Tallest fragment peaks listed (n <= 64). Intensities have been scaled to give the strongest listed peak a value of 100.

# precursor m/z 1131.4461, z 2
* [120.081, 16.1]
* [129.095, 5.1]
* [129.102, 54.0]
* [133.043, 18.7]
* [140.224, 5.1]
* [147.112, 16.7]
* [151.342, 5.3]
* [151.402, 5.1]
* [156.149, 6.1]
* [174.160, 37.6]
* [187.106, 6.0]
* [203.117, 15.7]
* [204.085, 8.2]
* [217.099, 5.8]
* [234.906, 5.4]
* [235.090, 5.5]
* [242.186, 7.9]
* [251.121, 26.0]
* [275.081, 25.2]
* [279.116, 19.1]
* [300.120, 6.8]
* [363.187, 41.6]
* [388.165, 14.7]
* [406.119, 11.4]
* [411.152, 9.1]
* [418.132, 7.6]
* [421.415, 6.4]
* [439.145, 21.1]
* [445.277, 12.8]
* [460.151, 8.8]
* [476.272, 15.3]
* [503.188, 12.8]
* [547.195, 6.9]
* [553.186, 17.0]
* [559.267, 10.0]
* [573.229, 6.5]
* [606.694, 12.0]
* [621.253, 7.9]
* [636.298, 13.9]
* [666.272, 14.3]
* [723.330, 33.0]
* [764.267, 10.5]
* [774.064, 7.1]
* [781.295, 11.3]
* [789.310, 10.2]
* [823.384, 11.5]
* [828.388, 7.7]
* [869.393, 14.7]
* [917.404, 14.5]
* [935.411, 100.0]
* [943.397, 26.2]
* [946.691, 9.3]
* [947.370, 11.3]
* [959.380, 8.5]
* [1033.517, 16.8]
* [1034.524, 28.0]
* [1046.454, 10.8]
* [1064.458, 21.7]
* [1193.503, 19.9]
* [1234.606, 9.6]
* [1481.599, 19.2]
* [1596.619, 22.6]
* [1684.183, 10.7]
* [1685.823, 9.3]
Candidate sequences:
1) FMC[Carbamidomethyl]NLDC[Carbamidomethyl]QEEPDSC[Carbamidomethyl]ISEK (0.99)
Chemical formula: C90H140N24O36S4
Precursor error: +1.4 ppm
Cleavages seen: 13 of 17
Source protein: Alpha-galactosidase A (GLA, P06280)
Location: 50-67
Taxon: Homo sapiens
Order taken from the database: F1-M2, C7-Q8, P11-D12, S16-E17
Explained peaks:
147.112  y_1
363.187  y_3
476.272  y_4
636.298  y_5
723.330  y_6
935.411  y_8
1064.458  y_9
1193.503  y_10
1481.599  y_12
1596.619  y_13
279.116  b_2
439.145  b_3
553.186  b_4
666.272  b_5
781.295  b_6
129.102  y_1-18
917.404  y_8-18
1046.454  y_9-18
764.267  b_6-17
251.121  a_2
411.152  a_3
275.081  int. C[Carbamidomethyl]N
300.120  int. PDS
388.165  int. C[Carbamidomethyl]NL
406.119  int. MC[Carbamidomethyl]N
460.151  int. PDSC[Carbamidomethyl]
503.188  int. C[Carbamidomethyl]NLD
573.229  int. PDSC[Carbamidomethyl]I
120.081  imm(F)
133.043  imm(C(cam))

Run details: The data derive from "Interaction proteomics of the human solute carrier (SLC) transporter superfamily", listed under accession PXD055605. Species sampled: Homo sapiens. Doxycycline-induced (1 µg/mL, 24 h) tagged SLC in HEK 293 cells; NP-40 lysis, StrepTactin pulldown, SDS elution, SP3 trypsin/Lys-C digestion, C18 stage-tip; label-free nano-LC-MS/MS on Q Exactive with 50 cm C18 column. Proteins were subjected to digestion with trypsin. Spectra were recorded on Q Exactive using HCD fragmentation.